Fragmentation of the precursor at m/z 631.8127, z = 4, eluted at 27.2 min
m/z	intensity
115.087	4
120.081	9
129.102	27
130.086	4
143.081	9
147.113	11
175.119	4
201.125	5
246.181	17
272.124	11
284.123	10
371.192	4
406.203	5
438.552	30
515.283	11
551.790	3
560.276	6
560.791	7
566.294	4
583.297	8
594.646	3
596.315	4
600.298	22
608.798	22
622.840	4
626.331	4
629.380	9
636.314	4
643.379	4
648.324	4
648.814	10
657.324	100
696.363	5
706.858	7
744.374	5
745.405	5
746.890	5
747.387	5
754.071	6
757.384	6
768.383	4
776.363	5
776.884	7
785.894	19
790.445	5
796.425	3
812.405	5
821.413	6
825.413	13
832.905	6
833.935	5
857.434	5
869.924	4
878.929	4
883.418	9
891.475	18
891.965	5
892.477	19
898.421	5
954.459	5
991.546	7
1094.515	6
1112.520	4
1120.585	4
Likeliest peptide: GKGEDIPADAGTVPPWMTPSGRER, probability 0.90
Modifications: none
Elemental formula: C108H170N32O36S
Monoisotopic mass: 2523.2176 Da
Mass error: +1.6 ppm
Intensity explained: 51%
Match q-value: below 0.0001
From protein: Sel1 domain protein repeat-containing protein (Amuc_2163, B2UPU2)
Location: 664-687
Species: Akkermansia muciniphila
Labelled peaks:
ion	m/z
y1	175.119
int TV	201.125
int PAD	284.123
y10+++	406.203
y11+++	438.552
y9++	560.276
b6	600.298
y10++	608.798
y11-H2O++	648.324
y11-NH3++	648.814
y11++	657.324
y12++	706.858
y13++	757.384
b8	768.383
y14-H2O++	776.884
y14++	785.894
y15-H2O++	812.405
y15++	821.413
y16-H2O++	869.924
y16++	878.929
b9	883.418
b10	954.459
b12-H2O	1094.515
b12	1112.520
Probable second peptide in the scan: AAEVFDPKAWK, 2+, precursor 631.33. Ions: b2 143.081, y1 147.113, b3 272.124, b4 371.192, y5 629.380, y7 891.475

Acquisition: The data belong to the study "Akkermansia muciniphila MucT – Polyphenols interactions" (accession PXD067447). This sample is of Akkermansia muciniphila ATCC BAA-835 origin. Conditions of this sample: strain: MucT (ATCC BAA-835); material: cells; medium: basal medium; treatment: vehicle control; time: 21 h. Proteolysis was carried out with trypsin. Data were collected with HCD fragmentation on Orbitrap Exploris 480.